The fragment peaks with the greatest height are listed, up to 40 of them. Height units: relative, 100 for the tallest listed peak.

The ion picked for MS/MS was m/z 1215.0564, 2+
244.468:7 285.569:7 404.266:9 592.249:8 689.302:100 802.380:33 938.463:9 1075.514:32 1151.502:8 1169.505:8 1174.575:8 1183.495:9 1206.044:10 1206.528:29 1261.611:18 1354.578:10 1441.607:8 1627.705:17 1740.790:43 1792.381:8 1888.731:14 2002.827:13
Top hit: KAVQNSC(cam)GC(cam)YSVSSVLPGC(cam)AER
Chance of being right: 0.90
Chemical formula: C98H161N31O35S3 | Theoretical neutral mass: 2428.0933 Da | Precursor error: +2.0 ppm | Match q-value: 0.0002 | Neutral mass: 2428.098 Da
Interpreted peaks:
- y5, 592.249
- y6, 689.302
- y7, 802.380
- y10, 1075.514
- y11, 1174.575
- prec-H2O^2, 1206.044
- prec-NH3^2, 1206.528
- y12, 1261.611
- b12, 1354.578
- b13, 1441.607
- b15, 1627.705
- b16, 1740.790
- y18, 2002.827

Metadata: Experimental condition: strain: C57BL/6J; material: feces; treatment: 20% casein protein diet. The proteins were cleaved with trypsin. The mass spectrometer used was Q Exactive HF, with HCD as the fragmentation method.